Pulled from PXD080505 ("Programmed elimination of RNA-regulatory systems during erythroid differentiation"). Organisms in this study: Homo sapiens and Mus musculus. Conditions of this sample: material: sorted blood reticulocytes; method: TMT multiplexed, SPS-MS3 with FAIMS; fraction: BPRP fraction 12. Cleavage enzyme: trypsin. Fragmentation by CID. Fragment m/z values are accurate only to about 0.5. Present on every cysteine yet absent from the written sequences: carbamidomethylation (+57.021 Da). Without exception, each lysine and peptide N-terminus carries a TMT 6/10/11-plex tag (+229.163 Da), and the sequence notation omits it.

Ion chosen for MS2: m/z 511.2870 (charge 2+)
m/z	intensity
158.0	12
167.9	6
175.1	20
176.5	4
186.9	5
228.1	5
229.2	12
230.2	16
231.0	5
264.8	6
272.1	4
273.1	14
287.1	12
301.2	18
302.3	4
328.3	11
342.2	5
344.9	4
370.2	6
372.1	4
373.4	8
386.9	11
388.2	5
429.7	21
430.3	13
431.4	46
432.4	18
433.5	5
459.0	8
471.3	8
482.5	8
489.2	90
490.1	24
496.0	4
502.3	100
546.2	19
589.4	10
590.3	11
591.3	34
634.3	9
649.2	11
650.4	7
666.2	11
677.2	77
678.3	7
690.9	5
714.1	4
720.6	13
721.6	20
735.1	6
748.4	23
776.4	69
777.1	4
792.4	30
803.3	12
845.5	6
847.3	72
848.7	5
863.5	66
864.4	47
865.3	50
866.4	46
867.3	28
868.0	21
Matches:
  GTTGMVAR (99%)
Modifications: only the fixed ones; Elemental formula: C39[13C]4H77N12[15N]O13S; Monoisotopic mass: 1020.5589 Da; Precursor error: +0.5 ppm; Matched intensity: 45%; Cleavages seen: 7 of 7; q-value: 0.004; Observed mass: 1020.559 Da
What each peak is: 158.0 -> y(1)-NH3 | 175.1 -> y(1) | 228.1 -> y(2)-H2O | 229.2 -> y(2)-NH3 | 287.1 -> b(1) | 370.2 -> b(2)-H2O | 388.2 -> b(2) | 471.3 -> b(3)-H2O | 489.2 -> b(3) | 490.1 -> b(3) isotope | 502.3 -> parent-H2O^2+ | 546.2 -> b(4) | 634.3 -> y(6) | 677.2 -> b(5) | 678.3 -> b(5) isotope | 748.4 -> a(6) | 776.4 -> b(6) | 847.3 -> b(7)